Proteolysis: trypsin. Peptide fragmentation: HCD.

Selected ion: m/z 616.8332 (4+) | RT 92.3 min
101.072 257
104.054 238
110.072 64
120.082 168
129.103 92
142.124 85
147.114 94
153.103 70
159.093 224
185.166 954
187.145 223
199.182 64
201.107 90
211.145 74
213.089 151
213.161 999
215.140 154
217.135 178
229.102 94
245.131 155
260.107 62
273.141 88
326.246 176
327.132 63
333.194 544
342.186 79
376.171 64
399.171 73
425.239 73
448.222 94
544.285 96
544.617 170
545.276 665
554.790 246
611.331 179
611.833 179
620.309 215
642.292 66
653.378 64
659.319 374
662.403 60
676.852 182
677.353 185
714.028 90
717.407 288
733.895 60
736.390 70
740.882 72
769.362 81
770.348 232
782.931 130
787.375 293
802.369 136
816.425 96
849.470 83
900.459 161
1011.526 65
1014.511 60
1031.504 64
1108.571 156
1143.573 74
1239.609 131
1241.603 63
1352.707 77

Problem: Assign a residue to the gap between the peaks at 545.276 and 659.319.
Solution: The residue matching the gap of 114.043 is asparagine (N), residue mass 114.043.

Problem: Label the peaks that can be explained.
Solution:
101.072,Q immonium
104.054,M immonium
110.072,H immonium
129.103,y1-H2O
147.114,y1
159.093,W immonium
185.166,a2
201.107,int. PM-CO
211.145,int. LP
213.089,int. PD
213.161,b2
229.102,int. PM
245.131,int. MI
260.107,int. MQ
273.141,y4++
326.246,b3
327.132,int. NPD
333.194,y2
342.186,int. LPM
399.171,int. PDW
448.222,y3
545.276,y4
642.292,y5-NH3
653.378,b11++
659.319,y5
717.407,b12++
736.390,int. PMIKEH
769.362,y6-H2O
770.348,y6-NH3
782.931,b13++
787.375,y6
900.459,y7
1031.504,y8

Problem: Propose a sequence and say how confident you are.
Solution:
#1 LVLPMIKEHIMQMLQNPDWK (confidence 0.99)

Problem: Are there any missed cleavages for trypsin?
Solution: The chain stayed uncut after K7, which makes 1.

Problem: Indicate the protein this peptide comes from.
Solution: Importin-5 (IPO5, O00410), residues 354 to 373.

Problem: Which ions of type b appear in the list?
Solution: b2, b3, b11, b12 and b13.